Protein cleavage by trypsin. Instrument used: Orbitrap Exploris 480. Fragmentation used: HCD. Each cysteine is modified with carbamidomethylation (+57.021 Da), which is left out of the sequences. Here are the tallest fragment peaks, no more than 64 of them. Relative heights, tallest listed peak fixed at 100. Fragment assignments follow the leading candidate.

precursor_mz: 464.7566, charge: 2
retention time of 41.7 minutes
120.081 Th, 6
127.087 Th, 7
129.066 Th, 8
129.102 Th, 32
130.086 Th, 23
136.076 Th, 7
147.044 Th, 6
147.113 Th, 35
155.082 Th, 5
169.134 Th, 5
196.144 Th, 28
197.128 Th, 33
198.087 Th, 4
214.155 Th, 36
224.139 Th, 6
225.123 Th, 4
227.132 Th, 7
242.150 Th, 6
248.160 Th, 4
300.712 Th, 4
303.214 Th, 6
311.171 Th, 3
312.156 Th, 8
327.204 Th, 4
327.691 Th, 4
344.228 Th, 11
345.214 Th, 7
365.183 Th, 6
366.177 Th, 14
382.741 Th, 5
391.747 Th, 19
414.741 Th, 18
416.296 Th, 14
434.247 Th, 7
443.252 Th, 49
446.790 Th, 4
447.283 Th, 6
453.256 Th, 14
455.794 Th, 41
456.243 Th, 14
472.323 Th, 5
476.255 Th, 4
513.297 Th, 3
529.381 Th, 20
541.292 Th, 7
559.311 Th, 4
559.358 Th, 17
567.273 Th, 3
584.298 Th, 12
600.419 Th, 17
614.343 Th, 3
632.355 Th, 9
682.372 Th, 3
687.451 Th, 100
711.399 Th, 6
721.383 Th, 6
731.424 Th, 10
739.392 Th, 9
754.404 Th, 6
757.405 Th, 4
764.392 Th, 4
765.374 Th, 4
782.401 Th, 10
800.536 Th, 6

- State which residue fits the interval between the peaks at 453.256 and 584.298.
  The difference is 131.042, which corresponds to methionine (M), residue mass 131.040.

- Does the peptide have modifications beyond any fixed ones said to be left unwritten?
  Yes. On the peptide: carbamylation on the N-terminus.

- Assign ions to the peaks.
  147.113: y1 +K, 248.160: y2 +T, 345.214: y3 +P, 476.255: y4 +M, 632.355: y5 +R, 731.424: y6 +V, 414.741: y7(2+) +P, 198.087: b2 +[+43.0058]-GP, 453.256: b4 +VR, 227.132: b4(2+), 584.298: b5 +M, 782.401: b7 +PT, 129.102: y1-18, 130.086: y1-17, 327.204: y3-18, 614.343: y5-18, 567.273: b5-17, 764.392: b7-18, 765.374: b7-17, 754.404: a7, 456.243: parent-17(2+), 682.372: int. PVRMPT

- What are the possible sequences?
  [+43.0058]-GPVRMPTK (confidence 90%)

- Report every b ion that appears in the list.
  b2, b4, b5 and b7.